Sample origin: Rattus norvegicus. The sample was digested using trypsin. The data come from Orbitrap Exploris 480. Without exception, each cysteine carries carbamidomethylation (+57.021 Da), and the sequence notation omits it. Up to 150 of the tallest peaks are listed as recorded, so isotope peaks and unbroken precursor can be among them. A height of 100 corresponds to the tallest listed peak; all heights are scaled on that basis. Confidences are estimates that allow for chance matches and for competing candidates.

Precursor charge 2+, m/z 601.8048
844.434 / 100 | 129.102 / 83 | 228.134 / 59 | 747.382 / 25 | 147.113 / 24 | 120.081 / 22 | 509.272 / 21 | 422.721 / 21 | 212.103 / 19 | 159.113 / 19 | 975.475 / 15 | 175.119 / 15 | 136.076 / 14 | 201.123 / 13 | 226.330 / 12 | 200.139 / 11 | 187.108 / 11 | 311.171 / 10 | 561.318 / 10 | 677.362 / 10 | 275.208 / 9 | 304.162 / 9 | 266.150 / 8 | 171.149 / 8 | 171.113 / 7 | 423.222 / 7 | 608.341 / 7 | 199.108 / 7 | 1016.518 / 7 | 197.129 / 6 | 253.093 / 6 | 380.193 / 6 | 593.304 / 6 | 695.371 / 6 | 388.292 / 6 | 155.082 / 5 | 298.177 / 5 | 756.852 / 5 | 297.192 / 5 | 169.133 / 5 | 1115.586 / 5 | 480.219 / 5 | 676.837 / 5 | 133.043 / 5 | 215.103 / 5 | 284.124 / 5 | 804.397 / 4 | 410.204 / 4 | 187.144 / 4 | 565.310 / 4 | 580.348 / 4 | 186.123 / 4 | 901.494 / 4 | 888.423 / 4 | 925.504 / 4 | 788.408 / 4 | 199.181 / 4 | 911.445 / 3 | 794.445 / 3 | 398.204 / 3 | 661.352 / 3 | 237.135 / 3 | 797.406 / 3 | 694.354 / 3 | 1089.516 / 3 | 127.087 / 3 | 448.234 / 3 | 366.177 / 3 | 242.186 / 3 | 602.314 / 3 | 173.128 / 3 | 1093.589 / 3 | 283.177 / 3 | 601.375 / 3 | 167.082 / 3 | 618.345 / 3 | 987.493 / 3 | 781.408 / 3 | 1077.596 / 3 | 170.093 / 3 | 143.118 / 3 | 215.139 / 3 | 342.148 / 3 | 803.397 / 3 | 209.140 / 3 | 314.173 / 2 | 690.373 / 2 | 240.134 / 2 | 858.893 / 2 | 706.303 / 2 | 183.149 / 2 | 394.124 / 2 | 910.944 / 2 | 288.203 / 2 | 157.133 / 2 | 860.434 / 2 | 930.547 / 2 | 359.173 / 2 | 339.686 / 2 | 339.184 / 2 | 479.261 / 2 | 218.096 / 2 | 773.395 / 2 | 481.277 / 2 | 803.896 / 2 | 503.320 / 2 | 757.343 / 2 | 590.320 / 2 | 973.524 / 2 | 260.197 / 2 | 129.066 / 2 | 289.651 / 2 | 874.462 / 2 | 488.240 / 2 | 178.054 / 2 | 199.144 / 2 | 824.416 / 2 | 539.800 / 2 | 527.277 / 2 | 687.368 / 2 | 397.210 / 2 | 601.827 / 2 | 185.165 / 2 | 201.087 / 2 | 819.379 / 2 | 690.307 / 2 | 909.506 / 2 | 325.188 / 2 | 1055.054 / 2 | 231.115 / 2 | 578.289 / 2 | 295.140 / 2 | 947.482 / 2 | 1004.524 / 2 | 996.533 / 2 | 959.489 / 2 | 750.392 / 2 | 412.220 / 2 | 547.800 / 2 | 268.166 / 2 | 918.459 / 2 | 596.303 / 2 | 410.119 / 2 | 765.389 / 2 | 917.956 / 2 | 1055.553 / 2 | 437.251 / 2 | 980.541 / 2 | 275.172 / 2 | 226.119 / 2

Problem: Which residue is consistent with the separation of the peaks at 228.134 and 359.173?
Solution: The interval measures 131.039 and matches methionine (M), residue mass 131.040.

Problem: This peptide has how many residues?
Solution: It has 10 residues.

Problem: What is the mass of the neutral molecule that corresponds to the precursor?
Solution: Neutral mass = 2 × (m/z − 1.00728) = 1201.595 Da.

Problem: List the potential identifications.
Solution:
* LNMPGELCIR, very strong, 99%

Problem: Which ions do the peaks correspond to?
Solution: y1 at 175.119 | y2 at 288.203 | y3 at 448.234 | y4 at 561.318 | y6 at 747.382 | y7 at 844.434 | y7^2 at 422.721 | y8 at 975.475 | y8^2 at 488.240 | y9 at 1089.516 | b2 at 228.134 | b3 at 359.173 | b3-17 at 342.148 | a2 at 200.139 | int. PGE at 284.124 | int. PGEL at 397.210 | imm(C(cam)) at 133.043 | y7^2 13C at 423.222

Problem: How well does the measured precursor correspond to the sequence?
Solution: Theoretical m/z = 601.8047, thus error = +0.2 ppm.